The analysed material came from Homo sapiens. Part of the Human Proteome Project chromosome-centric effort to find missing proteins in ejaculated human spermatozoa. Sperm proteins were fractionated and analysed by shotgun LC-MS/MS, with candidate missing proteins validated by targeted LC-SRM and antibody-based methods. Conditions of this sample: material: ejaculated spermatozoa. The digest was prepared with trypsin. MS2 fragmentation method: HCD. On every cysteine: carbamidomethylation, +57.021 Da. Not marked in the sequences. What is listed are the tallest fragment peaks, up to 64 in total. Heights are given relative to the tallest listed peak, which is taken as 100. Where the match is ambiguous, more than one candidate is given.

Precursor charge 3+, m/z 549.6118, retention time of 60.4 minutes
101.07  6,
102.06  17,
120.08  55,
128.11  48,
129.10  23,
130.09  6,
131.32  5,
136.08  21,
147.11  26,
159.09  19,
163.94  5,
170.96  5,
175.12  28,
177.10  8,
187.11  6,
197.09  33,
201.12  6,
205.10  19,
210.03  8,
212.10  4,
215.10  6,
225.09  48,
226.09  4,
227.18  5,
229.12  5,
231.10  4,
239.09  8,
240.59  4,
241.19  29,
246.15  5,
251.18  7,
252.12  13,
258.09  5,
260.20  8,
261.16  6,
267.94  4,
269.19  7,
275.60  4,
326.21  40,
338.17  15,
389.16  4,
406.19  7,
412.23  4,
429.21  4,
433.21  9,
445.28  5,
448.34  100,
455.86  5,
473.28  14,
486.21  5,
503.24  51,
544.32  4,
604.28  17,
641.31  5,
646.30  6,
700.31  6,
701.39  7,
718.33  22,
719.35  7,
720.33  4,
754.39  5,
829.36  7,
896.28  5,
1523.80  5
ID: [Acetyl]-LLGFLDVENTPCAR
Estimated confidence: 99%
PTMs: acetylation on the N-terminus
Formula: C72H115N19O23S
Precursor mass error: +0.1 ppm
Intensity explained: 52%
Protein match: Cytochrome c oxidase assembly protein COX20, mitochondrial (COX20, Q5RI15)
Residues whose order the peaks leave open: L1-L2, L5-D6, V7-E8
Peak assignments: y1 175.12; y2 246.15; y3 406.19; y4 503.24; y4 2+ 252.12; y5 604.28; y6 718.33; b2 269.19; b3 326.21; b4 473.28; b6 701.39; y3-NH3 389.16; y4-NH3 486.21; y6-H2O 700.31; y7-H2O 829.36; b2-H2O 251.18; a1 128.11; a2 241.19; a4 445.28; int. GF-CO 177.10; int. DV-CO 187.11; int. LD-CO 201.12; int. GF 205.10; int. DV 215.10; int. LD 229.12; int. PC 258.09; int. FL 261.16; int. GFLD 433.21; imm(E) 102.06; imm(F) 120.08